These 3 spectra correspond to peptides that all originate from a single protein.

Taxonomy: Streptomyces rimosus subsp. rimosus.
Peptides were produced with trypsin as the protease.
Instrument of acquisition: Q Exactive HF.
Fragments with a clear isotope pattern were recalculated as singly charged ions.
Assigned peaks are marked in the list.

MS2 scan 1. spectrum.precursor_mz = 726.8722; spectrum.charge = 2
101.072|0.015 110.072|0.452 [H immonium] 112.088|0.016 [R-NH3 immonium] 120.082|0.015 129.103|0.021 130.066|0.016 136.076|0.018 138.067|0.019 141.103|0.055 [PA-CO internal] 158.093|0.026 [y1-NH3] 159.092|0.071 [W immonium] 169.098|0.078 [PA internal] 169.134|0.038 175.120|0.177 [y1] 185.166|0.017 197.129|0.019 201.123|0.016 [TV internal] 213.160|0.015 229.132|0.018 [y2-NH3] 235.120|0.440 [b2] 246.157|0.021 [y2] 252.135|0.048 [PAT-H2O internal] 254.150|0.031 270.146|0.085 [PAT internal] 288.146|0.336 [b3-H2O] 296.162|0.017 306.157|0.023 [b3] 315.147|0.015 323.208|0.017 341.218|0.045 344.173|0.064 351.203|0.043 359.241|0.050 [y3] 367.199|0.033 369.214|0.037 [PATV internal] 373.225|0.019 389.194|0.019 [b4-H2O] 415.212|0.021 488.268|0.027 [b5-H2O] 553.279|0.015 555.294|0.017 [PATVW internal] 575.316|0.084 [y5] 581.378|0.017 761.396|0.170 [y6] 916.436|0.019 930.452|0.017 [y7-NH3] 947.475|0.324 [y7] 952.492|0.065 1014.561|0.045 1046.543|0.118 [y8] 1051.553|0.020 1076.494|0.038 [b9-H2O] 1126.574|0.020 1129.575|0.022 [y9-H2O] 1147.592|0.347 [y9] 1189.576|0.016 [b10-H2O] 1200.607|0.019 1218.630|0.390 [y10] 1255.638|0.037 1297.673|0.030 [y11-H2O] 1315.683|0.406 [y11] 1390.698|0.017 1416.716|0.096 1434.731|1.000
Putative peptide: HPATVWWSEIAR
Estimated probability: 99%

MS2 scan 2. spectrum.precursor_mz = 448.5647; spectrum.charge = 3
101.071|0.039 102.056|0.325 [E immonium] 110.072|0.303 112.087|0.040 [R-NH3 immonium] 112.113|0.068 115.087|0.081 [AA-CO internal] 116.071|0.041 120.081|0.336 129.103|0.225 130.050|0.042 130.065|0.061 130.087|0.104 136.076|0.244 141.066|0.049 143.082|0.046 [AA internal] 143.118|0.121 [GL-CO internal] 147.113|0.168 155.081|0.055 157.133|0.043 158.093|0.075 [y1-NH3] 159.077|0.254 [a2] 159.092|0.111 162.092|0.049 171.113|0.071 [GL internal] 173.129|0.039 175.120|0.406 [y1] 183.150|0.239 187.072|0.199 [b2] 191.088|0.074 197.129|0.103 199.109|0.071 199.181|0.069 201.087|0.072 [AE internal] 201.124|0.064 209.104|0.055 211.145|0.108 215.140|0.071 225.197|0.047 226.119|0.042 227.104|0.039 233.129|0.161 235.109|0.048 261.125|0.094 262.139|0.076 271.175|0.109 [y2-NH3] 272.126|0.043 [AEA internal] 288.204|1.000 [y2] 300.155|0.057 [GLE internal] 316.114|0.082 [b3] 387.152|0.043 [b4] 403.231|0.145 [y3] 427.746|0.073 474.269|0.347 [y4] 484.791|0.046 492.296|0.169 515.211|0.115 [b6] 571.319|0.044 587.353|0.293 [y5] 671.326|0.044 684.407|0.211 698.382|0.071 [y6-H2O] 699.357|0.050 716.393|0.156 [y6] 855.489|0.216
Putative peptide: DAEAAGLEIADLR
Estimated probability: 99%

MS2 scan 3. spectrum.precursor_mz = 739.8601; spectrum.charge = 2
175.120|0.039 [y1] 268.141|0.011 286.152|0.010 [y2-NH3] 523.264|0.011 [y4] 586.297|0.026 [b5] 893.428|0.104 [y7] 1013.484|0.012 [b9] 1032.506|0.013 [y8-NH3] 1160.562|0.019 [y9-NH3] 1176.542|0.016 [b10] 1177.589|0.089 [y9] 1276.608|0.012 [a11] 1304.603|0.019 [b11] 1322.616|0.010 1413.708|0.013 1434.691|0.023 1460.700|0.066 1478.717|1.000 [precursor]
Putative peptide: ATEQRPSWGYQR
Estimated probability: 99%

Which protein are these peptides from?
Methyltransferase type 11 domain-containing protein (SRIMR7_18250, A0ABY3Z2W7).

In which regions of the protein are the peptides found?
ATEQRPSWGYQR (30-41), HPATVWWSEIAR (121-132), DAEAAGLEIADLR (177-189).

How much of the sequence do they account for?
37 of 254 residues (15%).